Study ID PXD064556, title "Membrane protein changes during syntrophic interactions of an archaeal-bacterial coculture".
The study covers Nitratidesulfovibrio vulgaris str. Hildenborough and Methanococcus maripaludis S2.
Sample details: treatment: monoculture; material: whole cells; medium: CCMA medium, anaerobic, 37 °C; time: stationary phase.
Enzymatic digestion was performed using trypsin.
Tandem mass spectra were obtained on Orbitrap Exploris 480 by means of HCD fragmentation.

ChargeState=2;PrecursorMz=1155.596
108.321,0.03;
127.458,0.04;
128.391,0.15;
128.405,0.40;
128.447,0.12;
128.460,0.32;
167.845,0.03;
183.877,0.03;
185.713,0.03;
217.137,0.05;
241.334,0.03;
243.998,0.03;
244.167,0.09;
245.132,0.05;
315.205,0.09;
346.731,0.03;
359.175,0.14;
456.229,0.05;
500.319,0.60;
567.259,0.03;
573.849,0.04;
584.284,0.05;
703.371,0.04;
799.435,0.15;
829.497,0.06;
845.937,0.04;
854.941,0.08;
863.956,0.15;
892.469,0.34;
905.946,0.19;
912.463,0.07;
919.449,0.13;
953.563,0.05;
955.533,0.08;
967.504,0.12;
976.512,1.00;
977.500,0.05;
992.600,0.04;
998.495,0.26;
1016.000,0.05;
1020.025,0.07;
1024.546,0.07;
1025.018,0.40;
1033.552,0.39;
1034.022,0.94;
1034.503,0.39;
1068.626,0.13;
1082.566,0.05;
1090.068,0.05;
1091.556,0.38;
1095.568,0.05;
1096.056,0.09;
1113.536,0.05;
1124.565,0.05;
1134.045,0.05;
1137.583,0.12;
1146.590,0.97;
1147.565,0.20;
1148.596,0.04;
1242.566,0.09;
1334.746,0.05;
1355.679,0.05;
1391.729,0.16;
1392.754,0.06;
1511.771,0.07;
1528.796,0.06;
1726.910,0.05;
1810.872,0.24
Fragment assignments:
244.167	y2
315.205	y3
500.319	y5
799.435	y8
955.533	y9
1068.626	y10
1391.729	y13
1528.796	y14
1726.910	y16
863.956	y16^2+
892.469	y17^2+
976.512	y19^2+
1090.068	y21^2+
245.132	b2
359.175	b3
456.229	b4
584.284	b6
919.449	b9
1113.536	b11
1242.566	b12
1355.679	b13
1511.771	b14
1810.872	b17
905.946	b17^2+
998.495	b19^2+
1034.022	b20^2+
854.941	y16-18^2+
967.504	y19-18^2+
567.259	b6-17
1025.018	b20-18^2+
217.137	a2
1146.590	parent-18^2+
Best hit: MINPAGPTHGHEIRPSDGKAPK (prob. 99%)
Formula: C99H160N32O30S; Calculated mass: 2309.1699 Da; Matched intensity: 65%; From protein: H(2)/formate:CoB-CoM heterodisulfide,ferredoxin reductase subunit A (hdrA, Q6LWL2); Location: 358-379; Protein's organism: Methanococcus maripaludis; Observed mass: 2309.177 Da; Residues the ladder does not order: P7-T8, G10-H11, P15-D17, G18-K19, P21-K22